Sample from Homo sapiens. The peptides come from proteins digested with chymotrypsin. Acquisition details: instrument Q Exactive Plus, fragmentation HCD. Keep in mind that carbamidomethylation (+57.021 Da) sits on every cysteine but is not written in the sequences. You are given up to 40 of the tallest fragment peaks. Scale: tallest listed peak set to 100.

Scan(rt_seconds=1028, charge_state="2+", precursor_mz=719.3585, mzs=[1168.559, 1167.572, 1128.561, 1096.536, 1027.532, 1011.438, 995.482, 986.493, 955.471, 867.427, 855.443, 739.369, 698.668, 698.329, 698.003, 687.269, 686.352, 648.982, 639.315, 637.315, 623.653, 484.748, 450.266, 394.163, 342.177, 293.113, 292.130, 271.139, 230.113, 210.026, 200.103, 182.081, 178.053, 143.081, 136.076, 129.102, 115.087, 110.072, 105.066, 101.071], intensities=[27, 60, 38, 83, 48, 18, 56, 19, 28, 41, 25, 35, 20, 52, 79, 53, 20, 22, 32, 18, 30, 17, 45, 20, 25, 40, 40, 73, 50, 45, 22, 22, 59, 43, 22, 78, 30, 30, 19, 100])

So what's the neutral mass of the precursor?
1436.702 Da, the result of (m/z minus 1.00728) times 2.

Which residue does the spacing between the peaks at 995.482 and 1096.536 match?
The peaks are 101.054 apart, matching threonine (T) with residue mass 101.048.

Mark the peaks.
182.081 [y1+], 739.369 [y6+], 867.427 [y7+], 995.482 [y8+], 1096.536 [y9+], 1167.572 [y10+], 143.081 [b2+], 271.139 [b3+], 342.177 [b4+], 855.443 [b8+], 1027.532 [b10+], 1128.561 [b11+], 292.130 [y2-H2O+], 293.113 [y2-NH3+], 394.163 [y3-NH3+], 639.315 [y11-H2O++], 115.087 [a2+], 200.103 [AQ internal], 230.113 [TQ internal], 101.071 [imm Q], 136.076 [imm Y]

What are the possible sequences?
* AAQATQQRTATQY (99%)

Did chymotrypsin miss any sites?
No missed sites.

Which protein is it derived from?
Copine-2 (CPNE2, Q96FN4), residues 424 to 436.

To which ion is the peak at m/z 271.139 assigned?
m/z 271.139 is identified as b3+, representing the first 3 residues (AAQ), charge 1+.